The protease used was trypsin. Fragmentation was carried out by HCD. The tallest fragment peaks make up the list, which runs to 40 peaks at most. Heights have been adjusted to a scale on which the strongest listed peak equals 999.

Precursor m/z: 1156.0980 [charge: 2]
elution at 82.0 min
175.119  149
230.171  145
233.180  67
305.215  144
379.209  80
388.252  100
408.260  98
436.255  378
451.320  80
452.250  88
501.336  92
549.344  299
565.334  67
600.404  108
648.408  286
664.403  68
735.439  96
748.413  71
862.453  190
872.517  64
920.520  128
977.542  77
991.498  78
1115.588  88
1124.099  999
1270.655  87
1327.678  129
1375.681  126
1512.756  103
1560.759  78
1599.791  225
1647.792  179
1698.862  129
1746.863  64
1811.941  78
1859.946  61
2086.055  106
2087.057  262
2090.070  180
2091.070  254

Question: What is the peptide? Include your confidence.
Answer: (tmtpro)-M(ox)LVSGQGPVMENAQGLGFR, 0.90; alternatively (tmtpro)-MLVSGQGPVM(ox)ENAQGLGFR, 0.05

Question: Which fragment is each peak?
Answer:
m/z 175.119: y_1
m/z 305.215: cleaved tag
m/z 379.209: y_3
m/z 452.250: b_1
m/z 501.336: b_2-CH4SO
m/z 565.334: b_2
m/z 600.404: b_3-CH4SO
m/z 664.403: b_3
m/z 748.413: y_7
m/z 862.453: y_8
m/z 872.517: b_6-CH4SO
m/z 991.498: y_9
m/z 1124.099: precursor-CH4SO(2+)
m/z 1375.681: y_13
m/z 1560.759: y_15
m/z 1647.792: y_16
m/z 1746.863: y_17
m/z 1859.946: y_18

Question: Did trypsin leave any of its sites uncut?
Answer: The peptide contains none.